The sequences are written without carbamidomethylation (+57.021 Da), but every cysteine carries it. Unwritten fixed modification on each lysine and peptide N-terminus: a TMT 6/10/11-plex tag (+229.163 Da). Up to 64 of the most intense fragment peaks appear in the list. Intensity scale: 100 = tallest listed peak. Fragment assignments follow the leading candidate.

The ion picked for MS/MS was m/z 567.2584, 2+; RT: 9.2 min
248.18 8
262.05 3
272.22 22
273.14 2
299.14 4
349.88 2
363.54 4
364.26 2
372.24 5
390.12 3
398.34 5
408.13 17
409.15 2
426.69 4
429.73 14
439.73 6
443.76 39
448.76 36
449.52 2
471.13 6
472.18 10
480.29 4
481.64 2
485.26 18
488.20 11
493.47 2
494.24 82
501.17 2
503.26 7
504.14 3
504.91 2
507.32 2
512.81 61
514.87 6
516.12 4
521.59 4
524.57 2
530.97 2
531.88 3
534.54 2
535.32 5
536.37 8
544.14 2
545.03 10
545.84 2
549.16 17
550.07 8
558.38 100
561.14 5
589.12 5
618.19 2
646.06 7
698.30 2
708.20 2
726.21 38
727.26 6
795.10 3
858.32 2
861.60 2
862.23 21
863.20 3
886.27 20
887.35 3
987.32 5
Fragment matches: 248.18 is y2 | 390.12 is y3-H2O | 408.13 is y3 | 409.15 is y3 13C | 443.76 is b5++ | 485.26 is b6-H2O++ | 488.20 is b2 | 494.24 is b6++ | 545.03 is y4 | 545.84 is y4 13C | 558.38 is p-H2O++ | 561.14 is a3 | 589.12 is b3 | 646.06 is y5 | 698.30 is a4 | 708.20 is b4-H2O | 726.21 is b4 | 727.26 is b4 13C | 886.27 is b5 | 887.35 is b5 13C | 987.32 is b6
Matches:
#1 EETHCTQ (prob. 0.90)
Theoretical neutral mass: 1132.5022 Da
Precursor mass error: +0.1 ppm
Backbone bonds with an ion: 5 of 6
Protein match: Lysosome-associated membrane glycoprotein 1 (Lamp1, P11438)
Species: Mus musculus
Measured neutral mass: 1132.502 Da
Cleavage: one end was not made by the enzyme
Residues whose order the peaks leave open: E1-E2

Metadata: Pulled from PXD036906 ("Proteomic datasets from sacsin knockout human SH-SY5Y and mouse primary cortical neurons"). Source organism: Mus musculus. Digestion: trypsin. Fragmentation = CID. The fragment scans are low resolution (about ±0.5 m/z).